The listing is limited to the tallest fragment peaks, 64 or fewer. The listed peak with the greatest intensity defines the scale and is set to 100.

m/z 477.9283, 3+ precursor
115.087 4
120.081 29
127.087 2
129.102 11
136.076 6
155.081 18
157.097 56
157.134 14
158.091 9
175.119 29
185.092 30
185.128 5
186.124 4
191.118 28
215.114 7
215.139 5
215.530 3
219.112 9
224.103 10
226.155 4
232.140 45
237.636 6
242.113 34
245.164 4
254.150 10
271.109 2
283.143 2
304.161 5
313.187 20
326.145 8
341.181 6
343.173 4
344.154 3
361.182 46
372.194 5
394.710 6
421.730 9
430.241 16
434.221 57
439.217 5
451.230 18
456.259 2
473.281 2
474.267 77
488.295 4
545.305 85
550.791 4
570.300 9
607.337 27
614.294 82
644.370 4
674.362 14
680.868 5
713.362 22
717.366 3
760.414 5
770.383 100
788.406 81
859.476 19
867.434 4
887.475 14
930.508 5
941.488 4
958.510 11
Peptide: AFLRGENVAIEGR (99%)
Modified residues: none; Chemical formula: C62H102N20O19; Bonds covered: 11 of 12; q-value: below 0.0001; Protein match: Enoyl-CoA hydratase (FRAAL3799, Q0RJ70); Protein positions: 68-80; Taxon: Frankia alni; Observed mass: 1430.763 Da; Order not shown by the fragments: G5-E6
What each peak is:
175.119: y1
232.140: y2
361.182: y3
474.267: y4
237.636: y4++
545.305: y5
644.370: y6
550.791: y10++
607.337: y11++
680.868: y12++
219.112: b2
488.295: b4
674.362: b6
788.406: b7
394.710: b7++
887.475: b8
958.510: b9
158.091: y1-NH3
215.114: y2-NH3
343.173: y3-H2O
344.154: y3-NH3
456.259: y4-H2O
941.488: b9-NH3
191.118: a2
760.414: a7
859.476: a8
157.134: internal AI-CO
185.128: internal AI
120.081: imm. F

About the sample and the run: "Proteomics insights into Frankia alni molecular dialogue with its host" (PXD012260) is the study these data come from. Sample: Frankia alni ACN14a. The sample: strain: ACN14a. Protease: trypsin. The mass spectrometer was Q Exactive.